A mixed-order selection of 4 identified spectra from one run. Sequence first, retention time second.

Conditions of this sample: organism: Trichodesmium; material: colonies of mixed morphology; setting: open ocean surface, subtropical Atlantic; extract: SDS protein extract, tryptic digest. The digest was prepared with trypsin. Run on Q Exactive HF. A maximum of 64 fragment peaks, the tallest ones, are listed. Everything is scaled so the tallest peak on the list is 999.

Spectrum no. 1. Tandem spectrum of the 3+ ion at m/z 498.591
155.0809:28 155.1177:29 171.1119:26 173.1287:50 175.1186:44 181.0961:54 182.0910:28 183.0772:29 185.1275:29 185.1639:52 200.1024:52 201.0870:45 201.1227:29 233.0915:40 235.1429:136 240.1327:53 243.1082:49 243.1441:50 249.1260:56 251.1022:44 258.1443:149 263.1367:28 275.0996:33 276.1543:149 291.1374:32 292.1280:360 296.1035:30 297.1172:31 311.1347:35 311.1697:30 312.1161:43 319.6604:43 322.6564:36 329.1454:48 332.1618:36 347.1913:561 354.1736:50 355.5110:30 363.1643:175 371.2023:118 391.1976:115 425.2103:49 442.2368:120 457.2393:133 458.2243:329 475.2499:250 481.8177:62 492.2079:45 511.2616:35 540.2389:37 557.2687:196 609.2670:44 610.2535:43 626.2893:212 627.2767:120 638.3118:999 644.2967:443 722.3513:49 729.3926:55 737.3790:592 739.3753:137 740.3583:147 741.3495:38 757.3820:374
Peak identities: y2 +EK (276.1543); y3 +A (347.1913); y4 +Q (475.2499); y5 +Y (638.3118); y5^2+ (319.6604); y6 +V (737.3790); b2 +KN (243.1441); b3 +Q (371.2023); b4 +A (442.2368); b5 +D (557.2687); b6 +S (644.2967); b7 +L (757.3820); y2-18 (258.1443); y4-18 (457.2393); y4-17 (458.2243); b3-17 (354.1736); b4-17 (425.2103); b5-17 (540.2389); b6-18 (626.2893); b6-17 (627.2767); b7-18 (739.3753); b7-17 (740.3583); SL-28 internal (173.1287); AE-18 internal (183.0772); QA internal (200.1024); AE internal (201.0870); SL internal (201.1227); VY-28 internal (235.1429); NQ internal (243.1082); VY internal (263.1367); YQ internal (292.1280); QAE-18 internal (311.1347); QAE internal (329.1454); YQA internal (363.1643); VYQ internal (391.1976); YQAE internal (492.2079)
Proposed peptides:
1. KNQADSLVYQAEK (0.99)
Recorded at 69.9 min

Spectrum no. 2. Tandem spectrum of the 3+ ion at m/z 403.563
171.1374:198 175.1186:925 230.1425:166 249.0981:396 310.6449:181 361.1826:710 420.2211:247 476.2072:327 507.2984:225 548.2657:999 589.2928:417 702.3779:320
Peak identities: y1 +R (175.1186); y3 +GE (361.1826); y4 +D (476.2072); y5 +I (589.2928); y6 +I (702.3779); y7^2+ +H (420.2211); b4 (507.2984)
Proposed peptides:
1. LKQHIIDGER (0.99)
Recorded at 38.2 min

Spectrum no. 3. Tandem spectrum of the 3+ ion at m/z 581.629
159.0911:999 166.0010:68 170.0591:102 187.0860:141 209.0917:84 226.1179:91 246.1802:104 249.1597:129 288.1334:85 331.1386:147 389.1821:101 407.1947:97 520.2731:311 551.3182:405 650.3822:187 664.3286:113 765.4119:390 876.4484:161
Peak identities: y2 +VK (246.1802); y5 +GTF (551.3182); y6 +V (650.3822); y7 +D (765.4119); b3 +DKY (407.1947); b4 +I (520.2731); b6 +SG (664.3286); y8-17 (876.4484); b2-18 (226.1179); b3-18 (389.1821); SGW internal (331.1386); Imm-W (159.0911)
Proposed peptides:
1. DKYISGWQDVGTFVK (0.99)
Recorded at 152.5 min

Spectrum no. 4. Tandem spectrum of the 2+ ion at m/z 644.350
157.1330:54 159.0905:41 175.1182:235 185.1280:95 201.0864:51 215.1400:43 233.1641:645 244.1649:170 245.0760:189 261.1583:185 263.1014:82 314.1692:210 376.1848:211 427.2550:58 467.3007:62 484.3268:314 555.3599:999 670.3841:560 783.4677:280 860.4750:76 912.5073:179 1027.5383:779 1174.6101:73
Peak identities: y1 +R (175.1182); y4 +PVL (484.3268); y5 +A (555.3599); y6 +D (670.3841); y7 +L (783.4677); y8 +E (912.5073); y9 +D (1027.5383); y10 +F (1174.6101); b2 +LF (261.1583); b3 +D (376.1848); y4-17 (467.3007); a2 (233.1641); DE internal (245.0760); FD internal (263.1014)
Proposed peptides:
1. LFDELDAPVLR (0.99)
Recorded at 159.1 min